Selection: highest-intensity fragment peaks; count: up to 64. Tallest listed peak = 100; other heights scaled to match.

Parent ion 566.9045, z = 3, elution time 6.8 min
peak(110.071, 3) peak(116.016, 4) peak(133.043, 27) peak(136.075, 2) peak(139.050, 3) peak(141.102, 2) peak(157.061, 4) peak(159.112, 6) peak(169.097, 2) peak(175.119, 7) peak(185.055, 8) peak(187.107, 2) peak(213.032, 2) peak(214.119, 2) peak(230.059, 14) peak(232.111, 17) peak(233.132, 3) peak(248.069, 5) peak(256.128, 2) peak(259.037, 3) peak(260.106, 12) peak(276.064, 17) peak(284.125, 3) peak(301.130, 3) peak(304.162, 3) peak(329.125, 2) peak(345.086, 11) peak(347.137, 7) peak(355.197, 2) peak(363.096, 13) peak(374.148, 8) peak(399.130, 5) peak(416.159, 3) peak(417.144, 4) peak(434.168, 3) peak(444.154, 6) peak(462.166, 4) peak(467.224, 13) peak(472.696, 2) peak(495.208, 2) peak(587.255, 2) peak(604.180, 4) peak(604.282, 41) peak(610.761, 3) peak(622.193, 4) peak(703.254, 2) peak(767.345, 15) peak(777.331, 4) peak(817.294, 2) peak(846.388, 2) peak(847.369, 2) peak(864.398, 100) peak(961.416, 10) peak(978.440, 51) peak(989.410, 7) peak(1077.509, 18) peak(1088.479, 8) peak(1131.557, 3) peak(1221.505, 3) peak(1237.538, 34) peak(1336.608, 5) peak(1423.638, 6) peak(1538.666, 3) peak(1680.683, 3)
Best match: C(cam)DSVC(cam)VNPYHYER
Probability: 0.99
Chemical formula: C71H103N21O24S2 | Monoisotopic mass: 1697.6926 Da | Stretches of unproven order: none
Peak identities:
175.12 y1 +R
304.16 y2 +E
467.22 y3 +Y
604.28 y4 +H
767.35 y5 +Y
864.40 y6 +P
978.44 y7 +N
1077.51 y8 +V
1237.54 y9 +C(cam)
1336.61 y10 +V
1423.64 y11 +S
1538.67 y12 +D
276.06 b2 +C(cam)D
363.10 b3 +S
462.17 b4 +V
622.19 b5 +C(cam)
587.26 y4-NH3
846.39 y6-H2O
847.37 y6-NH3
961.42 y7-NH3
610.76 y9-NH3 2+
345.09 b3-H2O
444.15 b4-H2O
604.18 b5-H2O
703.25 b6-H2O
817.29 b7-H2O
133.04 a1
248.07 a2
434.17 a4
159.11 int SV-CO
169.10 int SV-H2O
187.11 int SV
214.12 int VN
232.11 int VC(cam)-CO
260.11 int VC(cam)
301.13 int YH
329.13 int SVC(cam)-H2O
347.14 int SVC(cam)
374.15 int C(cam)VN
110.07 imm. H
136.08 imm. Y

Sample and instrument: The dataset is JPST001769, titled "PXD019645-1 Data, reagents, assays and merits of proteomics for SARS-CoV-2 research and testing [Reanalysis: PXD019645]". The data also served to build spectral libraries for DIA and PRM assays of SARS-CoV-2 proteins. Proteins were proteolysed with trypsin. The instrument in this experiment was Orbitrap Fusion Lumos.